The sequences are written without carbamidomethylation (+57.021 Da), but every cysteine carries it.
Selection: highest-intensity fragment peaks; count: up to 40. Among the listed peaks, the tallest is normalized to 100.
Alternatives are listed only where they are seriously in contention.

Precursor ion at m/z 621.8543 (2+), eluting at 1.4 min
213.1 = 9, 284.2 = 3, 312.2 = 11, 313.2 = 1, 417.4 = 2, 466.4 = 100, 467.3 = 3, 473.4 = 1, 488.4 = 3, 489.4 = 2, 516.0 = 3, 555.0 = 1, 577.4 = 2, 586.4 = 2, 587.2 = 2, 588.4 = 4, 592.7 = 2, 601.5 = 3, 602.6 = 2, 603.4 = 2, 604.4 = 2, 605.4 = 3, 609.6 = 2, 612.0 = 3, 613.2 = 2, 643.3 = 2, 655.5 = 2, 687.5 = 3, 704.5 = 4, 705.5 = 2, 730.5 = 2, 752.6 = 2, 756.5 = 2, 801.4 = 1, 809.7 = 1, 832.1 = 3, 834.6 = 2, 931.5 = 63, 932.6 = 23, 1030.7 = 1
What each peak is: y5 = 473.4; y6 +D = 588.4; y7 +V = 687.5; y9 +PF = 931.5; y9²⁺ = 466.4; y10²⁺ +V = 516.0; b2 +(ac)-IG = 213.1; b3 +V = 312.2; b6 +PFV = 655.5; a3 = 284.2; y9 iso1 = 932.6
Best match: (ac)-IGVPFVDGGVIK 0.85 / other 0.15
Modifications: acetylation on the N-terminus; Elemental formula: C59H95N13O16; Theoretical neutral mass: 1241.7020 Da; Neutral mass: 1241.694 Da; Order taken from the database: I1-G2, P4-F5, G8-K12

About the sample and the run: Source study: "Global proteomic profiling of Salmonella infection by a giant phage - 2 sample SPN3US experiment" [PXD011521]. The proteins underwent trypsin digestion. Which instrument? LTQ Orbitrap Velos. Fragment masses are of low resolution, good to about 0.5 m/z.